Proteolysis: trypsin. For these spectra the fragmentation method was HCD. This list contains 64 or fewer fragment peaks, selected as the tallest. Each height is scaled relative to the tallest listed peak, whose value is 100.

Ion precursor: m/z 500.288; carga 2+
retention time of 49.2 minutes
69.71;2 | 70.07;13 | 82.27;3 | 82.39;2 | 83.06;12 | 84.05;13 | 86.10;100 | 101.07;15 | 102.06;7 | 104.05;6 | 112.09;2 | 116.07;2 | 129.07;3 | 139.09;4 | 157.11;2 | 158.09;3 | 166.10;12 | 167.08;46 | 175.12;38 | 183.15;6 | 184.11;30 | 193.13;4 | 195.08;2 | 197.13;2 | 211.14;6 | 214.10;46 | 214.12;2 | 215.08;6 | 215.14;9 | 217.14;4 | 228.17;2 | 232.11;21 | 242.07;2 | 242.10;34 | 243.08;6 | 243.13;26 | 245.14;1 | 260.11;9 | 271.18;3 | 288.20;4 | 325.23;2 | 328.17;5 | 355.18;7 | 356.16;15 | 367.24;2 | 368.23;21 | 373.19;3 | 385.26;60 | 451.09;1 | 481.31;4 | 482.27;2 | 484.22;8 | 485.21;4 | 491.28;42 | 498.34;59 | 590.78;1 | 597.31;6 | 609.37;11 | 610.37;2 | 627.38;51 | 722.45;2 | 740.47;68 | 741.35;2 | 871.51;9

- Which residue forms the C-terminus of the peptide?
  The residue is arginine (R).

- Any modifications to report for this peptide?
  No reportable modification.

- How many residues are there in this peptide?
  Peptide length = 8 residues.

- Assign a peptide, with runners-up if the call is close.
  1. QMLELPLR (confidence 0.99)

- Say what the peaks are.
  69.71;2 unassigned | 70.07;13 imm(P) | 82.27;3 unassigned | 82.39;2 unassigned | 83.06;12 unassigned | 84.05;13 imm(E-H2O) | 86.10;100 imm(L/I) | 101.07;15 a1 | 102.06;7 imm(E) | 104.05;6 imm(M) | 112.09;2 imm(R-NH3) | 116.07;2 unassigned | 129.07;3 unassigned | 139.09;4 unassigned | 157.11;2 y1-H2O | 158.09;3 y1-NH3 | 166.10;12 unassigned | 167.08;46 unassigned | 175.12;38 y1 | 183.15;6 internal LP-CO | 184.11;30 unassigned | 193.13;4 unassigned | 195.08;2 unassigned | 197.13;2 unassigned | 211.14;6 internal LP | 214.10;46 unassigned | 214.12;2 unassigned | 215.08;6 unassigned | 215.14;9 internal LE-CO | 217.14;4 unassigned | 228.17;2 unassigned | 232.11;21 a2 | 242.07;2 unassigned | 242.10;34 b2-H2O | 243.08;6 b2-NH3 | 243.13;26 internal LE | 245.14;1 unassigned | 260.11;9 b2 | 271.18;3 y2-NH3 | 288.20;4 y2 | 325.23;2 unassigned | 328.17;5 unassigned | 355.18;7 b3-H2O | 356.16;15 b3-NH3 | 367.24;2 y3-H2O | 368.23;21 y3-NH3 | 373.19;3 b3 | 385.26;60 y3 | 451.09;1 unassigned | 481.31;4 y4-NH3 | 482.27;2 unassigned | 484.22;8 b4-H2O | 485.21;4 unassigned | 491.28;42 precursor-H2O²⁺ | 498.34;59 y4 | 590.78;1 unassigned | 597.31;6 b5-H2O | 609.37;11 y5-H2O | 610.37;2 unassigned | 627.38;51 y5 | 722.45;2 unassigned | 740.47;68 y6 | 741.35;2 unassigned | 871.51;9 y7

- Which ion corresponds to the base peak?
  That's imm(L/I) at m/z 86.10, in other words the immonium ion of leucine or isoleucine.

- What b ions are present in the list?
  b2 and b3.